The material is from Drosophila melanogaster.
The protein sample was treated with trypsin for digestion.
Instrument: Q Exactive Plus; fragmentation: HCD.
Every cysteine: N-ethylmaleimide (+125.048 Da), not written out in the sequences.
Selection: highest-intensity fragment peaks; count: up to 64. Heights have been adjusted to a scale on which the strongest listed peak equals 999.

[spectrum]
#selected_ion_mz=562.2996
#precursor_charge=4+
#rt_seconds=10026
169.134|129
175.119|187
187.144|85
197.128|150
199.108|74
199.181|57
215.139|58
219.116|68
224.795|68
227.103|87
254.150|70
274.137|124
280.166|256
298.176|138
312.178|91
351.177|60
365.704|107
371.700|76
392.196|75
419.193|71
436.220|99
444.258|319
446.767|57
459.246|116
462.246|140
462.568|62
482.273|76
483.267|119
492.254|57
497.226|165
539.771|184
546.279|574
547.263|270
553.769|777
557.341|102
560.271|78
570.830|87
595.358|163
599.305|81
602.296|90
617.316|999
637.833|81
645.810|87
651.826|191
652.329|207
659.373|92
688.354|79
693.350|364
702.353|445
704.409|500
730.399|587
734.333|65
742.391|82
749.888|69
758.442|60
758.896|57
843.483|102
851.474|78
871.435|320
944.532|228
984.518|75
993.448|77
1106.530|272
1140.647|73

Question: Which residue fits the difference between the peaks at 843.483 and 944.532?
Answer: The separation is 101.049, consistent with threonine (T) at residue mass 101.048.

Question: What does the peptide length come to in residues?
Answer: It contains 19 residues.

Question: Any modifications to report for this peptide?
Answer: Yes. To be listed: oxidation on M3.

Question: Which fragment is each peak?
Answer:
m/z 175.12: y1 +R
m/z 312.18: y2 +H
m/z 459.25: y3 +F
m/z 546.28: y4 +S
m/z 617.32: y5 +A
m/z 730.40: y6 +I
m/z 365.70: y6(2+)
m/z 843.48: y7 +L
m/z 944.53: y8 +T
m/z 1140.65: y10 +PV
m/z 570.83: y10(2+)
m/z 547.26: b4
m/z 274.14: b4(2+)
m/z 993.45: b8
m/z 497.23: b8(2+)
m/z 1106.53: b9 +I
m/z 553.77: b9(2+)
m/z 602.30: b10(2+) +P
m/z 651.83: b11(2+) +V
m/z 702.35: b12(2+) +T
m/z 758.90: b13(2+) +L
m/z 599.31: y5-H2O
m/z 483.27: b4-CH4SO
m/z 693.35: b12-H2O(2+)
m/z 749.89: b13-H2O(2+)
m/z 169.13: int(PV-CO)
m/z 187.14: int(TL-CO)
m/z 197.13: int(PV)
m/z 199.11: int(PE-CO)
m/z 215.14: int(TL)
m/z 227.10: int(PE)
m/z 280.17: int(PVT-H2O)
m/z 298.18: int(PVT)
m/z 560.27: int(PEGYI)
m/z 652.33: b11(2+) iso1

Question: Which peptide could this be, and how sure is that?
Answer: RKM(ox)DPEGYIPVTLIASFHR (prob. 0.99)